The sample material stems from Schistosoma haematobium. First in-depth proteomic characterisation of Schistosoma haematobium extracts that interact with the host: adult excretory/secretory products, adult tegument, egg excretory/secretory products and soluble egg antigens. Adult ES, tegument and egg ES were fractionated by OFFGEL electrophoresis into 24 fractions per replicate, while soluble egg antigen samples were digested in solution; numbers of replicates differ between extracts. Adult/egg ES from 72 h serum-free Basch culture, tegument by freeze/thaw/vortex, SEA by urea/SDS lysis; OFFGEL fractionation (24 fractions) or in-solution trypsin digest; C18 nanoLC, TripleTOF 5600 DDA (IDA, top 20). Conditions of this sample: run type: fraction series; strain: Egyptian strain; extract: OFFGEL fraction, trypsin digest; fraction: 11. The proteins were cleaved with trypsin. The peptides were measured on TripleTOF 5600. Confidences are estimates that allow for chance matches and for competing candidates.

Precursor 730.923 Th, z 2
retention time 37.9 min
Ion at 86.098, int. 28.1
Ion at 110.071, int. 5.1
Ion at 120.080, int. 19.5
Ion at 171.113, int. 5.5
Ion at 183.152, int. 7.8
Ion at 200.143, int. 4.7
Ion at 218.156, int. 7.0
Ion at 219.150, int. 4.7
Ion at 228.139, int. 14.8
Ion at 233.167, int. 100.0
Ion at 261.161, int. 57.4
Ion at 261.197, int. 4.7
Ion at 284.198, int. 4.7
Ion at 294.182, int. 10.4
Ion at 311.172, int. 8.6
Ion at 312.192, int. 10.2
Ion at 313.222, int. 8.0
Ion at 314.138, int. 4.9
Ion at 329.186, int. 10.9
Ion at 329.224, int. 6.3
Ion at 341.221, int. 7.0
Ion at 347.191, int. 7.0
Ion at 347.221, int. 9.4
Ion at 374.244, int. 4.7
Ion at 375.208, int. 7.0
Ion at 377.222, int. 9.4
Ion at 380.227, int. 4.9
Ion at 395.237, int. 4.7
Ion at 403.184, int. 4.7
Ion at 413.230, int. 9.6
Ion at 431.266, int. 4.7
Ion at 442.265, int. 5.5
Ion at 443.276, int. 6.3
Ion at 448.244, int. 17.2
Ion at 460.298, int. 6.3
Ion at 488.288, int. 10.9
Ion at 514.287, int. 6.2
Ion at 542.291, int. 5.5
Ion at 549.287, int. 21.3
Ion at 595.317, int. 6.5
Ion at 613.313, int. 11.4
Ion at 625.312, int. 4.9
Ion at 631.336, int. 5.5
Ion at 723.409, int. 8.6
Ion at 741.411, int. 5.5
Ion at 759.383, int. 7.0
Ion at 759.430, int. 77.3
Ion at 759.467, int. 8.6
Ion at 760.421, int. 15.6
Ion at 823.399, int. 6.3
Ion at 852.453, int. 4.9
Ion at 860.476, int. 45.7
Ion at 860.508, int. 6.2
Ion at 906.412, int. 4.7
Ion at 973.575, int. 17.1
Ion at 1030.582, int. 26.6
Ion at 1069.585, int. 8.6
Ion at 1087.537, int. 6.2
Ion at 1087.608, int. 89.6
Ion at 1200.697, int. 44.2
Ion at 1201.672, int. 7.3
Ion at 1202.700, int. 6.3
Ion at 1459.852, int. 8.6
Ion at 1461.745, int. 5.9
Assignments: 347.19 is y3, 448.24 is y4, 549.29 is y5, 759.43 is y7, 860.48 is y8, 973.58 is y9, 1030.58 is y10, 1087.61 is y11, 1200.70 is y12, 261.16 is b2, 374.24 is b3, 431.27 is b4, 488.29 is b5, 329.19 is y3-H2O, 741.41 is y7-H2O, 1069.59 is y11-H2O, 233.17 is a2, 171.11 is IG internal, 294.18 is LTP-H2O internal, 312.19 is LTP internal, 341.22 is IGGL internal, 403.18 is TTEA internal, 86.10 is immonium L/I, 120.08 is immonium F
Best hit: LFIGGLTPLTTEAK, probability 99%
Modifications: none | Calculated mass: 1459.8286 Da | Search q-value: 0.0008 | Residues whose order the peaks leave open: L1-F2, P8-L9, E12-K14